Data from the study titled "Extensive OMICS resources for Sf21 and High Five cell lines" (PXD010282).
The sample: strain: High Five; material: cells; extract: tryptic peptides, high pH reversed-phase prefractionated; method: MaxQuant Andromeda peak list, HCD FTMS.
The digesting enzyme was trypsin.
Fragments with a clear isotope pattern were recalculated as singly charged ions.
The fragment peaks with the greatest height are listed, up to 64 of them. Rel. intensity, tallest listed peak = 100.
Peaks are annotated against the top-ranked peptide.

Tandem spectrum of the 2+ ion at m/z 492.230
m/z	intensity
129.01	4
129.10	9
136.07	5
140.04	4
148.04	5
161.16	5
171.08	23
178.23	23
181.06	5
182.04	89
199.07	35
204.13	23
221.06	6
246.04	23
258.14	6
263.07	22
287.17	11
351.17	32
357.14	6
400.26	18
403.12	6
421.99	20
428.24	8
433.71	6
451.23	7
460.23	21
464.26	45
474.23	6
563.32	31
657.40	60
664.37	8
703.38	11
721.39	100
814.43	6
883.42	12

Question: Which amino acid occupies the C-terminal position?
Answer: Lysine (K)

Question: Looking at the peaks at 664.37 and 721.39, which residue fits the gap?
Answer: Delta = 57.02; match: glycine (G) (residue mass 57.02).

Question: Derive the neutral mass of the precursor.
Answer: 982.445 Da, obtained as 2 × (m/z − 1.00728).

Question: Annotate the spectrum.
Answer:
mz,ion
129.10,y(1)-H2O
199.07,b(2)-CH4SO
204.13,y(2)
263.07,b(2)
287.17,y(3)-CH4SO
351.17,y(3)
357.14,b(4)-CH4SO
400.26,y(4)-CH4SO
460.23,prec-CH4SO++
464.26,y(4)
563.32,y(5)
657.40,y(7)-CH4SO
664.37,y(6)
703.38,y(7)-H2O
721.39,y(7)

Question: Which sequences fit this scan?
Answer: DM(ox)GTVLM(ox)GK
Confidence in the match: 0.99

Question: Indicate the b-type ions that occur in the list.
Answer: b2.

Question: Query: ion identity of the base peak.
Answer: m/z 721.39 = y(7); the last 7 residues (GTVLMGK), charge 1+.

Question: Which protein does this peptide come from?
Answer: Eukaryotic peptide chain release factor GTP-binding subunit ERF3A isoform X1 (LOC118264000, A0A2H1VE87, Spodoptera frugiperda), residues 455 to 463; the same sequence is also encoded elsewhere (other genes: 1).

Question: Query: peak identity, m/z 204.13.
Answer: m/z 204.13 is y(2): the last 2 residues (GK), charge 1+.